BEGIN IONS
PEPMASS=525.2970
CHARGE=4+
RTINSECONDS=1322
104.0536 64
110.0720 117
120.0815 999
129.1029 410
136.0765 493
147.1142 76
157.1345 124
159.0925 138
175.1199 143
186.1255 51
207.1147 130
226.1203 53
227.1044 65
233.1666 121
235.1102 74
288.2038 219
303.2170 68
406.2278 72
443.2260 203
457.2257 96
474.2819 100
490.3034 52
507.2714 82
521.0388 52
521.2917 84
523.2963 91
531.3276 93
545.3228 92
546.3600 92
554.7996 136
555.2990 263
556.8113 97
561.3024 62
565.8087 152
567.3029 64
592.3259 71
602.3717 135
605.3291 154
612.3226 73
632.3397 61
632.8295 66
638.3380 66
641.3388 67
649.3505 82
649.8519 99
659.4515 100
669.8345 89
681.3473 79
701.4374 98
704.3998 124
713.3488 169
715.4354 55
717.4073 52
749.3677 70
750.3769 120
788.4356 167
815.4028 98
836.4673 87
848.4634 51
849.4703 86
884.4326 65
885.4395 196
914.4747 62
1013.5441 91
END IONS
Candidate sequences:
1. KEVIFHTLPESLVDKNTK (probable, 90%)
Modifications: none
Calculated mass: 2097.1470 Da
Error: +5.7 ppm
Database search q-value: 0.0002
From protein: S-adenosylmethionine synthase (metK, A0A4P6HGM5)
Protein positions: 209-226
Observed mass: 2097.159 Da
Fragment annotation: immonium H (110.0720), immonium F (120.0815), y1-H2O (129.1029), y1 (147.1142), y4 (490.3034), p-NH3++++ (521.0388), p-NH3++++ iso1 (521.2917), y10-H2O++ (556.8113), y10++ (565.8087), y5 (605.3291), b11-H2O++ (632.3397), b11-NH3++ (632.8295), y6 (704.3998)

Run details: Sample conditions: material: cells; genotype: wild type; treatment: electron donor: ethanol; dose: 20 mM; medium: sulfate basal medium with cobalt and vitamin B12; time: mid-exponential phase. Proteolysis: trypsin. Spectra were acquired by HCD fragmentation; the instrument was Orbitrap Exploris 480.